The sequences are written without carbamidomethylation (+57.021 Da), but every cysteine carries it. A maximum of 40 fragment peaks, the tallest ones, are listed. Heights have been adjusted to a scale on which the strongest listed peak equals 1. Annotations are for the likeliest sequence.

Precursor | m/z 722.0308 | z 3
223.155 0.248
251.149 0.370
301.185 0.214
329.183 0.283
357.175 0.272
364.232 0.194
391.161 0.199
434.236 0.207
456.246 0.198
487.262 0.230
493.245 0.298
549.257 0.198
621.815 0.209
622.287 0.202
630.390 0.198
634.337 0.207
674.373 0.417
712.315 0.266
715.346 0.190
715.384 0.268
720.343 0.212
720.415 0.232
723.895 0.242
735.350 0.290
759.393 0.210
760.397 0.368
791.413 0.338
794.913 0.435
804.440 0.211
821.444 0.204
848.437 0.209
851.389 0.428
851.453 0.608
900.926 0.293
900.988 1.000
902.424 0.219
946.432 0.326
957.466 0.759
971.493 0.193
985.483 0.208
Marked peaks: 434.236 [y4]; 549.257 [y5 +D]; 735.350 [y6 +W]; 848.437 [y7 +L]; 985.483 [y8 +H]; 493.245 [y8 2+]; 621.815 [y11 2+ +GTV]; 851.389 [y16 2+]; 900.926 [y17 2+ +V]; 957.466 [y18 2+ +L]; 251.149 [b2 +HL]; 364.232 [b3 +L]; 715.384 [b14 2+]; 223.155 [a2]; 329.183 [internal-VTAG]
Candidates:
* HLLVTAGDDGTVHLWDTTGR (0.90)
Calculated mass: 2163.0709 Da
Precursor mass error: -0.1 ppm

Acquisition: Species of origin: Arabidopsis thaliana. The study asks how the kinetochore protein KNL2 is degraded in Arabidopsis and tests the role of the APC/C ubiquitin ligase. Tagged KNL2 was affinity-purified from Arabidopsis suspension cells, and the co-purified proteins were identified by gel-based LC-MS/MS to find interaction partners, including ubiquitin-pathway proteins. The peptides result from digestion with trypsin. These spectra were measured on maXis.